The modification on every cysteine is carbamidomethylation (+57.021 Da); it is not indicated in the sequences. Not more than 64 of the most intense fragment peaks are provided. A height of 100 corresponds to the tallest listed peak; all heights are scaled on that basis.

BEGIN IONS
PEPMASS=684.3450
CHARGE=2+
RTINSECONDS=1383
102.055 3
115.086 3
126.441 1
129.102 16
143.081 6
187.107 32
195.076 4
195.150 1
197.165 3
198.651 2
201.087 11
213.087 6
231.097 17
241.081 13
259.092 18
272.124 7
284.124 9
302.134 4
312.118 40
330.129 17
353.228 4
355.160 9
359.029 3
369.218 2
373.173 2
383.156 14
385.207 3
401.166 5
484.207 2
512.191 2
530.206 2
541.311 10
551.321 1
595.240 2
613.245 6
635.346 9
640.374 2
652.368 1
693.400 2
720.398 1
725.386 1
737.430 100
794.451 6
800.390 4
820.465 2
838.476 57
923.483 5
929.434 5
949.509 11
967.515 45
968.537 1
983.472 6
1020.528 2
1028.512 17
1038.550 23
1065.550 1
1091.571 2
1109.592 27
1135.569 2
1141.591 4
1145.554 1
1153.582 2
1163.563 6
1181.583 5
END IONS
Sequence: EEAAETPVRPTPA 99%
Modifications: none | Elemental formula: C58H94N16O22 | Theoretical neutral mass: 1366.6729 Da | Precursor error: +1.9 ppm | Matched intensity: 81% | Order not fixed by the main ion series: P10-T11, P12-A13
Annotated peaks: 102.055 a1; 115.086 int. AA-CO; 143.081 int. AA; 187.107 y2; 201.087 int. EA; 231.097 a2; 241.081 b2-H2O; 259.092 b2; 272.124 int. EAA; 302.134 a3; 312.118 b3-H2O; 330.129 b3; 353.228 int. PVR; 369.218 y7++; 373.173 a4; 383.156 b4-H2O; 385.207 y4; 401.166 b4; 512.191 b5-H2O; 530.206 b5; 541.311 y5; 613.245 b6-H2O; 640.374 y6; 720.398 y7-NH3; 737.430 y7; 820.465 y8-H2O; 838.476 y8; 949.509 y9-H2O; 967.515 y9; 983.472 b9; 1038.550 y10; 1091.571 y11-H2O; 1109.592 y11; 1153.582 a11; 1163.563 b11-H2O; 1181.583 b11

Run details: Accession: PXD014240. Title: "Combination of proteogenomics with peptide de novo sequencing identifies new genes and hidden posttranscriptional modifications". The biological material was derived from Sordaria macrospora. The sample: strain: R19027 (wild type); genotype: wild type; genome: PRJNA391581; material: mycelium; time: 7 days; medium: BMM liquid medium; method: trypsin digestion, pH 8. Enzymatic digestion was performed using trypsin.